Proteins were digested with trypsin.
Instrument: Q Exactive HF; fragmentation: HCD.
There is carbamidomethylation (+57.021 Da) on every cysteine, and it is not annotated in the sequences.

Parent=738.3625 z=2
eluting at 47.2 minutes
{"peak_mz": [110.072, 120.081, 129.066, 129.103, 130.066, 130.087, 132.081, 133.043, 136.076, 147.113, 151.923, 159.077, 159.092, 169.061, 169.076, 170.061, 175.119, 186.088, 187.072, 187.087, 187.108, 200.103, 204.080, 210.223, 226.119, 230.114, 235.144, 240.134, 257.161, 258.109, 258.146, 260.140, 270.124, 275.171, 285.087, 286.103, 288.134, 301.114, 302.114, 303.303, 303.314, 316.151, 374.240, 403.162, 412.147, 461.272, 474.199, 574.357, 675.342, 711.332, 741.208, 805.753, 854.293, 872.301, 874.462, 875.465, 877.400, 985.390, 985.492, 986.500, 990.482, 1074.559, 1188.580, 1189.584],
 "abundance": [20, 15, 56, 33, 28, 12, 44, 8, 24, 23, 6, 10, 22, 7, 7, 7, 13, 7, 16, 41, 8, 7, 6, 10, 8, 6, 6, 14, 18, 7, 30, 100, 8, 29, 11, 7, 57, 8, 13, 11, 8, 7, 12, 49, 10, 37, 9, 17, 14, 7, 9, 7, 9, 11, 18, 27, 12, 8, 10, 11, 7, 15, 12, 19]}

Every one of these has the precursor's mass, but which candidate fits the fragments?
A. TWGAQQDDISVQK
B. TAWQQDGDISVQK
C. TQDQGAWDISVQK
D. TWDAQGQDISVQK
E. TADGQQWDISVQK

Chosen: D (TWDAQGQDISVQK). The matched b and y ions number 7 for A, 5 for B, 7 for C, 10 for D and 7 for E.

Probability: 99%
Assignments:
129.10	y1-H2O
130.09	y1-NH3
147.11	y1
159.08	DA-CO internal
159.09	imm(W)
186.09	QG internal
187.07	DA internal
187.11	SV internal
200.10	AQ internal
257.16	y2-H2O
258.15	y2-NH3
260.14	a2
270.12	b2-H2O
275.17	y2
288.13	b2
301.11	GQD internal
302.11	WD internal
316.15	DIS internal
374.24	y3
403.16	b3
461.27	y4
474.20	b4
574.36	y5
874.46	y8
985.49	y9-NH3
986.50	y9-NH3 M+1
1188.58	y11